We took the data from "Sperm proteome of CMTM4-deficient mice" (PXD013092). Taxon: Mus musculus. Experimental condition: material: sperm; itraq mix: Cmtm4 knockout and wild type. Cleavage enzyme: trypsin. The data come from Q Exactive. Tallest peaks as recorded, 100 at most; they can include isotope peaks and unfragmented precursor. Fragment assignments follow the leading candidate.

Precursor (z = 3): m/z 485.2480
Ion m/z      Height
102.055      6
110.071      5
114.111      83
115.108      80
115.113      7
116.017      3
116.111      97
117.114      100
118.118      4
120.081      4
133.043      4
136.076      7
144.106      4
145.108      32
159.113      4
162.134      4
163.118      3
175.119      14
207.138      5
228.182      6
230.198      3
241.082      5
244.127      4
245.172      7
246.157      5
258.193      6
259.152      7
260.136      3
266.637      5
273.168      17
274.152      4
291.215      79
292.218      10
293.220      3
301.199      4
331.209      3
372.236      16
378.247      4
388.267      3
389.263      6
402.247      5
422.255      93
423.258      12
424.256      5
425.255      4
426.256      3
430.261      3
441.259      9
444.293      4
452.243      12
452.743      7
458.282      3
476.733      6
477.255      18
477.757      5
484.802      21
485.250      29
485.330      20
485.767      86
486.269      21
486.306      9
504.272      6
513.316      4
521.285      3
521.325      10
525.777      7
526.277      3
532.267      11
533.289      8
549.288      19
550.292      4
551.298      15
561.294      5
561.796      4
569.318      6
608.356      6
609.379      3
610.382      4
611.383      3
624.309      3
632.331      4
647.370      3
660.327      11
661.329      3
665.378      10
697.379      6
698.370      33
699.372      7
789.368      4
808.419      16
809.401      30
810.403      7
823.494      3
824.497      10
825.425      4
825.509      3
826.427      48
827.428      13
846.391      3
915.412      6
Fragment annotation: y1 = 291.215, y2 = 422.255, y3 = 521.325, y4 = 608.356, y5 = 665.378, b1 = 258.193, b2 = 372.236, b3 = 532.267, b4 = 660.327, b5 = 789.368, b6 = 846.391, y5-18 = 647.370, b7-18 = 915.412, a1 = 230.198, a3 = 504.272, a4 = 632.331, parent^3 = 485.250, int. GSV = 244.127, imm(E) = 102.055, imm(C(cam)) = 133.043, intact tag = 145.108, reporter = 114.111, reporter = 115.108, reporter = 115.113, reporter = 116.111, reporter = 117.114, reporter+i = 118.118, y1+i = 292.218, y1+2i = 293.220, y2+i = 423.258, b4+i = 661.329
Top candidate: (itraq4)-LNC(cam)QEGSVMK(itraq4), probability 99%
Error: -6.0 ppm | Bonds covered: 9 of 9 | From protein: Ly6/PLAUR domain containing 10 (Lypd10, Q810N3) | Neutral mass: 1452.722 Da | Specificity: one end was not made by the enzyme | Stretches of unproven order: none